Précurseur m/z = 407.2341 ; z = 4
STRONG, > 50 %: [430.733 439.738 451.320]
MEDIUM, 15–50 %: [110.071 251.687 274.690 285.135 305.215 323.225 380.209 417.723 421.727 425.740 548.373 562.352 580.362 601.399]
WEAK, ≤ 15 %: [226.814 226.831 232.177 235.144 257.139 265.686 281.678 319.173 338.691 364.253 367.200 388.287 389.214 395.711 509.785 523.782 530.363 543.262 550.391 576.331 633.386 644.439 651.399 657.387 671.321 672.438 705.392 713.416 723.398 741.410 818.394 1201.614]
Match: [TMTpro]-HFSTTPAEK[TMTpro] (high, 99%)
Modified residues: a TMTpro tag on the N-terminus and a TMTpro tag on K9
Intensity explained: 52%
Backbone bonds with an ion: 6 of 8
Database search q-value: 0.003
Measured neutral mass: 1624.907 Da
What each peak is: immonium H = 110.071; y2-H2O^2 = 281.678; whole tag = 305.215; b3^2 = 338.691; b4-H2O^2 = 380.209; b4^2 = 389.214; b5-H2O^2 = 430.733; b5^2 = 439.738; y1 = 451.320; b7^2 = 523.782; y2-H2O = 562.352; y2 = 580.362; y3-H2O = 633.386; y3 = 651.399
Probably co-isolated: [TMTpro]-VFQSHSGR (3+, m/z 407.89): y3 = 319.173; y5 = 543.262; y6 = 671.321; y7 = 818.394

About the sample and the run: The enzyme used for digestion was trypsin. The instrument was Orbitrap Fusion Lumos.